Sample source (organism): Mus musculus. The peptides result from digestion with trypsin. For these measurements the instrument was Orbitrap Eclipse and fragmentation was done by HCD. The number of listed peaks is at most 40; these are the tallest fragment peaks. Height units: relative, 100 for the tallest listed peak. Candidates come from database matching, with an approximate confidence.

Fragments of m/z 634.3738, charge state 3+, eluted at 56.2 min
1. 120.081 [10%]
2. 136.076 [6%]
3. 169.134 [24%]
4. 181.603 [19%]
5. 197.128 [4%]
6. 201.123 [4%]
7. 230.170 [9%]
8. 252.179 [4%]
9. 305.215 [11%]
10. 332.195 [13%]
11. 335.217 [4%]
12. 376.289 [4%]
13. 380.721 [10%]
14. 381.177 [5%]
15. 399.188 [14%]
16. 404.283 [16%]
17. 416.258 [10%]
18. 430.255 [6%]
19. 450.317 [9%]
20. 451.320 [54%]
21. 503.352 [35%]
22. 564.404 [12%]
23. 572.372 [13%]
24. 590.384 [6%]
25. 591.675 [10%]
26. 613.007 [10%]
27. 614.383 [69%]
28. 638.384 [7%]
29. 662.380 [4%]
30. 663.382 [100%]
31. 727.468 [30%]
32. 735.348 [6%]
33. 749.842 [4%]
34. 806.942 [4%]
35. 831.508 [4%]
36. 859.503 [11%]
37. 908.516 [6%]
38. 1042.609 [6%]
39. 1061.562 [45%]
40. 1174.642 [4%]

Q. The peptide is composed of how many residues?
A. It has 11 residues.

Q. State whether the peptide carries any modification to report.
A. Yes. Modification list: a TMTpro tag on the N-terminus, carbamidomethylation on C3 and a TMTpro tag on K11.

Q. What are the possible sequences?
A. [TMTpro]-VVC[Carbamidomethyl]PVSDILYK[TMTpro]
Probability correct: 99%

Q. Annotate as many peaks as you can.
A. imm. Y = 136.076, int PV-CO = 169.134, int PV = 197.128, intact tag = 305.215, a1 = 376.289, int PVSD = 399.188, b1 = 404.283, y1 = 451.320, b2 = 503.352, y2 = 614.383, b3 = 663.382, y3 = 727.468, a5 = 831.508, b5 = 859.503, y6 = 1042.609, b7 = 1061.562, b8 = 1174.642

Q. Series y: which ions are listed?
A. y1, y2, y3 and y6.